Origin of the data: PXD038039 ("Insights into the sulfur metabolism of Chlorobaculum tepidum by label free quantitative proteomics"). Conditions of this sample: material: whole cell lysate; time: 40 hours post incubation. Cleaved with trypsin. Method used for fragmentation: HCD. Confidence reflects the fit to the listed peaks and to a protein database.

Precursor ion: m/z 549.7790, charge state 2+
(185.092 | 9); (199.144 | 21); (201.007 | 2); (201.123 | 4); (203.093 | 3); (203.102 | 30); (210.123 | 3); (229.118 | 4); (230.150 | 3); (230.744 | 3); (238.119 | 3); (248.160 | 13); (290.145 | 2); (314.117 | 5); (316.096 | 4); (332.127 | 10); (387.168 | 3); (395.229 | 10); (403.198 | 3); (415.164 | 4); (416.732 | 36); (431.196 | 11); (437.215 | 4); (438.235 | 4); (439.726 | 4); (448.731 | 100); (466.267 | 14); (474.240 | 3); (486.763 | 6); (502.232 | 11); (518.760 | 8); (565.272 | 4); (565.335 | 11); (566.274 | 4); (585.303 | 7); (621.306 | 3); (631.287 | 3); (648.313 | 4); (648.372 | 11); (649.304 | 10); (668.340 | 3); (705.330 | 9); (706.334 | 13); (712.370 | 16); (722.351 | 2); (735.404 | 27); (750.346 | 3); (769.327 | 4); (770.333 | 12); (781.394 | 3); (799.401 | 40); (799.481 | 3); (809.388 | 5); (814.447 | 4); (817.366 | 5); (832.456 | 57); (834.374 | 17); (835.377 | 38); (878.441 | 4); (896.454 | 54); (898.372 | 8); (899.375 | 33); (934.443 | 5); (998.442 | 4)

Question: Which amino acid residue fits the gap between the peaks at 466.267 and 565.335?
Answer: The gap equals 99.068 and corresponds to valine (V), which has a residue mass of 99.068.

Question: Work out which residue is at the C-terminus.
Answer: K, lysine.

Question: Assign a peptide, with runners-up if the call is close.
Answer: TTPSM(+15.99)VAFTK [99%]

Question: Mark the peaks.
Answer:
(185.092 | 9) b2-H2O+; (199.144 | 21) ?; (201.007 | 2) ?; (201.123 | 4) ?; (203.093 | 3) ?; (203.102 | 30) b2+; (210.123 | 3) ?; (229.118 | 4) ?; (230.150 | 3) y2-H2O+; (230.744 | 3) ?; (238.119 | 3) ?; (248.160 | 13) y2+; (290.145 | 2) ?; (314.117 | 5) PSM(+15.99)-H2O internal; (316.096 | 4) ?; (332.127 | 10) PSM(+15.99) internal; (387.168 | 3) ?; (395.229 | 10) y3+; (403.198 | 3) ?; (415.164 | 4) ?; (416.732 | 36) y8-CH4SO++; (431.196 | 11) PSM(+15.99)V internal; (437.215 | 4) ?; (438.235 | 4) ?; (439.726 | 4) y8-H2O++; (448.731 | 100) y8++; (466.267 | 14) y4+; (474.240 | 3) ?; (486.763 | 6) ?; (502.232 | 11) PSM(+15.99)VA internal; (518.760 | 8) ?; (565.272 | 4) ?; (565.335 | 11) y5+; (566.274 | 4) ?; (585.303 | 7) ?; (621.306 | 3) ?; (631.287 | 3) ?; (648.313 | 4) ?; (648.372 | 11) y6-CH4SO+; (649.304 | 10) PSM(+15.99)VAF internal; (668.340 | 3) ?; (705.330 | 9) ?; (706.334 | 13) ?; (712.370 | 16) y6+; (722.351 | 2) ?; (735.404 | 27) y7-CH4SO+; (750.346 | 3) ?; (769.327 | 4) ?; (770.333 | 12) ?; (781.394 | 3) y7-H2O+; (799.401 | 40) y7+; (799.481 | 3) ?; (809.388 | 5) ?; (814.447 | 4) ?; (817.366 | 5) ?; (832.456 | 57) y8-CH4SO+; (834.374 | 17) ?; (835.377 | 38) ?; (878.441 | 4) y8-H2O+; (896.454 | 54) y8+; (898.372 | 8) ?; (899.375 | 33) ?; (934.443 | 5) ?; (998.442 | 4) ?
Likely interfering peptide: VVEGM(+15.99)QFDR [z=2] - b2+ 199.14, y2+ 290.15, y3+ 437.22, y4+ 565.27, y6+ 769.33, y7+ 898.37